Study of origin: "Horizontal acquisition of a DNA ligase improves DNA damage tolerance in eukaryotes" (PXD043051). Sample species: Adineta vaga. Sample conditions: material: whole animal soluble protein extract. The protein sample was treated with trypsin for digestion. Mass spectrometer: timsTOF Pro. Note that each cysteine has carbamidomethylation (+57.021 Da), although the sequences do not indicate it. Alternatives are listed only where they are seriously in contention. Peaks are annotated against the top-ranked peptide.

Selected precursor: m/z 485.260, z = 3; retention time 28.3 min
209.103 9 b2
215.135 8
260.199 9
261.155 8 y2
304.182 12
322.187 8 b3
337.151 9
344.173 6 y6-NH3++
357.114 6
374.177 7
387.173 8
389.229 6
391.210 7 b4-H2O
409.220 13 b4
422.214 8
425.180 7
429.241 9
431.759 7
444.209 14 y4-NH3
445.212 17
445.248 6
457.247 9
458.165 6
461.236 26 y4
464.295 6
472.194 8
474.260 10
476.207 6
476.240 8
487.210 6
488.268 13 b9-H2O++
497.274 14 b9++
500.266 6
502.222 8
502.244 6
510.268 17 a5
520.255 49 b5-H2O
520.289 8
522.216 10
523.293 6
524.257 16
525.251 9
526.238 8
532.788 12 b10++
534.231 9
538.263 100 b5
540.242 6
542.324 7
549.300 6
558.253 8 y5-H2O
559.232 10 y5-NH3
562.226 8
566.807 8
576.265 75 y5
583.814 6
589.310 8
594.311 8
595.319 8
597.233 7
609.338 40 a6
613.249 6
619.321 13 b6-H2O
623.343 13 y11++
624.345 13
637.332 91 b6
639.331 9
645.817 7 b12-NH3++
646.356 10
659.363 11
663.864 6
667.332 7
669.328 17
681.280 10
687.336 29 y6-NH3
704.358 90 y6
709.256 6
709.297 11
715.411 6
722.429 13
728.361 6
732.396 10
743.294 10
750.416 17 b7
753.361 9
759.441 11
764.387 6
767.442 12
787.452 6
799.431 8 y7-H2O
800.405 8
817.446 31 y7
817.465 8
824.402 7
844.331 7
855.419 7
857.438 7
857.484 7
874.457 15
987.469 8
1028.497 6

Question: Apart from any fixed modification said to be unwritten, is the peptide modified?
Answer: No, there is none to report.

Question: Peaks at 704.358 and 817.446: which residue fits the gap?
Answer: The gap comes to 113.088. The residue that fits is leucine or isoleucine (L/I), residue mass 113.084.

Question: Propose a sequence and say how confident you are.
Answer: HAISEVIKDAENK
Reliability: 0.99

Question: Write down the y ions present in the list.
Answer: y2, y4, y5, y6, y7 and y11.